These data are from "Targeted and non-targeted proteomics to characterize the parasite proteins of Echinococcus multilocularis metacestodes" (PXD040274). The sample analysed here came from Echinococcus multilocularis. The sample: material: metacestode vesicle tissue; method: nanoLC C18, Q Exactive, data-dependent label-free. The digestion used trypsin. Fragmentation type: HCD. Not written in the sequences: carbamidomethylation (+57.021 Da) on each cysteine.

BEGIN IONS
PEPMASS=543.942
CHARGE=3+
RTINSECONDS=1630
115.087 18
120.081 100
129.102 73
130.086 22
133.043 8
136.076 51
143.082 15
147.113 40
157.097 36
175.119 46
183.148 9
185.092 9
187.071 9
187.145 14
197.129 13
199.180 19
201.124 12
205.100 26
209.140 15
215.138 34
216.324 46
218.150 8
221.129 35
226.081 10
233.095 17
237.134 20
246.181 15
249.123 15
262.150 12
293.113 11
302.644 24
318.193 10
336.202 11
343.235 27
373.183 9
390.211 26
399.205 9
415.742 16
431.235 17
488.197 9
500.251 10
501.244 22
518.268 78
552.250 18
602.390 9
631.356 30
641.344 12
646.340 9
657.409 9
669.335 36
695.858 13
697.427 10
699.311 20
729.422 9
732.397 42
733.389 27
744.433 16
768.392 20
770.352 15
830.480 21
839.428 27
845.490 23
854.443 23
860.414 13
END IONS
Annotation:
120.081  imm(F)
129.102  y1-H2O
147.113  y1
669.335  b6
130.086  y1-NH3
237.134  b2
246.181  y2
209.140  a2
641.344  a6
336.202  b3
318.193  b3-H2O
646.340  y6
Proposed peptides:
#1 HVVFGEVESGEDVVK (highly likely, 95%)
Modifications: none
Formula: C72H112N18O25
Calculated monoisotopic mass: 1628.8046 Da
Protein match: Peptidyl-prolyl cis-trans isomerase (EmuJ_000920600, A0A068YAK8)
Protein's organism: Echinococcus multilocularis
Precursor neutral mass: 1628.804 Da
Stretches of unproven order: H1-V2, F4-E6, V7-S9, G10-V13
Probable co-eluting peptide: KYEMFAQTLQQSR (3+, m/z 543.94): y1 175.119, y2 262.150, y3 390.211, y4 518.268, b4 552.250, b5 699.311, y6 732.397, b6 770.352